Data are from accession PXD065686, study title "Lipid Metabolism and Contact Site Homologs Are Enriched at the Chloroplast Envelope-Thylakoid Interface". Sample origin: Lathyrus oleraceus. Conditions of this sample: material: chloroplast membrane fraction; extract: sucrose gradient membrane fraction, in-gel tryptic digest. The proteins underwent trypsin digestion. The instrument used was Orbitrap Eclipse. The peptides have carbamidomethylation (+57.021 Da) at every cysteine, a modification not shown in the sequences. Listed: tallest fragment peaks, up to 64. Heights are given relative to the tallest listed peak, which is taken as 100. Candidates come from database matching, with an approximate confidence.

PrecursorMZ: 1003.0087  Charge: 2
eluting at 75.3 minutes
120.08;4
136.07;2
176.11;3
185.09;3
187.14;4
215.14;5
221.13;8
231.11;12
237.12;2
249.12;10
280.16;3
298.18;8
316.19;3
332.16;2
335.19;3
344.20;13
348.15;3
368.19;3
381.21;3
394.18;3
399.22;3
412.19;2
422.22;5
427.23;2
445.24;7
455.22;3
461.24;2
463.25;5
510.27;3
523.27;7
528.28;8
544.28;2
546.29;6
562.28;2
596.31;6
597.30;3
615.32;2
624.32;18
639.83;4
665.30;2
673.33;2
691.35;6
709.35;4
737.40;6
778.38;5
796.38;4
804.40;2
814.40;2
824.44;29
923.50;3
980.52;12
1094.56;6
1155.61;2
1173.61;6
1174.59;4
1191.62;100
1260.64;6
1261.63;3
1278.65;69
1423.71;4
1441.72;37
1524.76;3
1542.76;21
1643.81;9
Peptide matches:
- FTLTTYSPNGVSITTSSTK	99%
Modifications: none
Calculated monoisotopic mass: 2004.0052 Da
Precursor error: -1.1 ppm
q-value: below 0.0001
Protein match: Mitochondrial porin (KIW84_011940, A0A9D5BGC6)
Location: 29-47
Measured neutral mass: 2004.003 Da
Residues the ladder does not order: F1-T2, S17-K19
Matched peaks:
  335.19 y3
  422.22 y4
  523.27 y5
  624.32 y6
  737.40 y7
  824.44 y8
  923.50 y9
  980.52 y10
  1094.56 y11
  1191.62 y12
  596.31 y12 2+
  1278.65 y13
  639.83 y13 2+
  1441.72 y14
  1542.76 y15
  1643.81 y16
  249.12 b2
  463.25 b4
  814.40 b7
  1173.61 y12-H2O
  1174.59 y12-NH3
  1260.64 y13-H2O
  1261.63 y13-NH3
  1423.71 y14-H2O
  1524.76 y15-H2O
  231.11 b2-H2O
  344.20 b3-H2O
  445.24 b4-H2O
  546.29 b5-H2O
  709.35 b6-H2O
  796.38 b7-H2O
  221.13 a2
  185.09 int SP
  187.14 int TL-CO
  215.14 int TL
  298.18 int TLT-H2O
  316.19 int TLT
  348.15 int YSP
  368.19 int PNGV
  455.22 int PNGVS
  120.08 immonium F
  136.07 immonium Y